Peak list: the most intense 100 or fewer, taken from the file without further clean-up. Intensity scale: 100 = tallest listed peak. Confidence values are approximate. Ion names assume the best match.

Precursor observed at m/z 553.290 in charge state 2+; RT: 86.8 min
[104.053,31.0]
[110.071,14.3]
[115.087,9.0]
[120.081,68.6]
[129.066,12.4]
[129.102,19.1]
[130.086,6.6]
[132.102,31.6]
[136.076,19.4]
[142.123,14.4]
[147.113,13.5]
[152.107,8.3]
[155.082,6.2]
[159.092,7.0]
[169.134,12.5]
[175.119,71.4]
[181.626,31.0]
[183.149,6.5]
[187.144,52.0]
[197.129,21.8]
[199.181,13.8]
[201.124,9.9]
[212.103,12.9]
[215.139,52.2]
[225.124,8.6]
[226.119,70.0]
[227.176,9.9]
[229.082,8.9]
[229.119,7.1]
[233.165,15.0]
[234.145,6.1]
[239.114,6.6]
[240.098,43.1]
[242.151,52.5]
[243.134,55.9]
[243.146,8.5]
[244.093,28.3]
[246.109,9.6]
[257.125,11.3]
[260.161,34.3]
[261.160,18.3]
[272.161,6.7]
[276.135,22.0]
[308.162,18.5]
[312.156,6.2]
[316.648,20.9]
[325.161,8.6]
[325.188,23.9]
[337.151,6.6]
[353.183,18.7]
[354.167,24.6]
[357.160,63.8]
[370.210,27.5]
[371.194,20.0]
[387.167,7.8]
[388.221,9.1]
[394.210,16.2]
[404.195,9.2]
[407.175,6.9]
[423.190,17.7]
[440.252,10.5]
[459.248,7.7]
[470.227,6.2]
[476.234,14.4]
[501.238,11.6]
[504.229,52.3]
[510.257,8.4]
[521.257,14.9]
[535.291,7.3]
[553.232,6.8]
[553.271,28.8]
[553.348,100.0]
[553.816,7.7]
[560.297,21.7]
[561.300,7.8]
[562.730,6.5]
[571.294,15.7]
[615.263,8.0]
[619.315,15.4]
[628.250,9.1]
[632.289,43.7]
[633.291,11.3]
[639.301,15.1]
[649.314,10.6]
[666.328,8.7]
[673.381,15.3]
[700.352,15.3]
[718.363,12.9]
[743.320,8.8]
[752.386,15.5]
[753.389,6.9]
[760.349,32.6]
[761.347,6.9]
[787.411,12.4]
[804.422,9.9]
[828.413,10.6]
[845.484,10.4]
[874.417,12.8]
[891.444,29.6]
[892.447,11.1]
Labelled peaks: 132.102 (y(1) +L) | 260.161 (y(2) +Q) | 388.221 (y(3) +Q) | 535.291 (y(4) +F) | 666.328 (y(5) +M) | 891.444 (y(7) +PQ) | 215.139 (b(2) +LT) | 440.252 (b(4) +PQ) | 571.294 (b(5) +M) | 718.363 (b(6) +F) | 242.151 (y(2)-H2O) | 243.134 (y(2)-NH3) | 370.210 (y(3)-H2O) | 371.194 (y(3)-NH3) | 874.417 (y(7)-NH3) | 197.129 (b(2)-H2O) | 700.352 (b(6)-H2O) | 828.413 (b(7)-H2O) | 187.144 (a(2)) | 357.160 (internal-PQM) | 404.195 (internal-FQQ) | 407.175 (internal-QMF) | 504.229 (internal-PQMF) | 632.289 (internal-PQMFQ) | 760.349 (internal-PQMFQQ) | 104.053 (M immonium) | 120.081 (F immonium) | 633.291 (internal-PQMFQ 13C) | 761.347 (internal-PQMFQQ 13C) | 892.447 (y(7) 13C)
Proposed peptides:
1. LTPQMFQQL (high)
Mods: none | Elemental formula: C50H80N12O14S | Matched intensity: 42% | Cleavages seen: 6 of 8 | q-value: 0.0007 | Measured neutral mass: 1104.565 Da | Cleavage: one end was not made by the enzyme | Order taken from the database: L1-T2, P3-Q4

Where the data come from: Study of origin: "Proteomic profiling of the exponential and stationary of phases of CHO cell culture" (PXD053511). Source organism: Cricetulus griseus. Sample details: strain: CHO-K1GS (non-antibody producing); material: cell pellet; medium: CD FortiCHO with 4 mM L-glutamine; treatment: cycloheximide before harvest; dose: 100 µg/ml for 5 min; time: 96 h (exponential phase). Digestion of the proteins employed trypsin. The spectra come from Orbitrap Eclipse, and fragmentation was by HCD.